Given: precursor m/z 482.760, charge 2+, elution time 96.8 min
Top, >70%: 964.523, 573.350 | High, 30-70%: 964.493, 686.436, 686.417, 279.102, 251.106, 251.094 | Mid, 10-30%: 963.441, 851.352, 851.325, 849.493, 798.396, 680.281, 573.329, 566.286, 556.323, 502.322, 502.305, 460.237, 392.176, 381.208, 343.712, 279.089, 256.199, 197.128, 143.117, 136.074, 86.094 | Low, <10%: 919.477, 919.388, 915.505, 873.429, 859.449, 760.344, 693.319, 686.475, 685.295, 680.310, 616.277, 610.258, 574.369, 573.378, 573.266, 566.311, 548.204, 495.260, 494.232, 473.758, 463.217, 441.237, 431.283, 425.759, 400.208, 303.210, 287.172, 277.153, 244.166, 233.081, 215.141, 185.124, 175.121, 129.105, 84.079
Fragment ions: y1 +R 175.121 | y2 +K 303.210 | y4 +AQ 502.305 | y5 +A 573.350 | y5^2 287.172 | y6 +L 686.436 | y7 +Y 849.493 | b2 +DY 279.102 | b3 +L 392.176 | b4 +A 463.217 | y5-NH3 556.323 | a2 251.106 | p-H2O^2 473.758 | p 964.523 | imm L/I 86.094 | imm Y 136.074
Proposed peptide: DYLAAQKR [99%]
Mods: none; Theoretical neutral mass: 963.5138 Da; Explained intensity: 43%; Backbone bonds with an ion: 6 of 7; Precursor neutral mass: 963.505 Da; Order taken from the database: A5-Q6

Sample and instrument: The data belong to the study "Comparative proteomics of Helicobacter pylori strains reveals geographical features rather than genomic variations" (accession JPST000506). The sample: organism: Helicobacter pylori. The digesting enzyme was trypsin.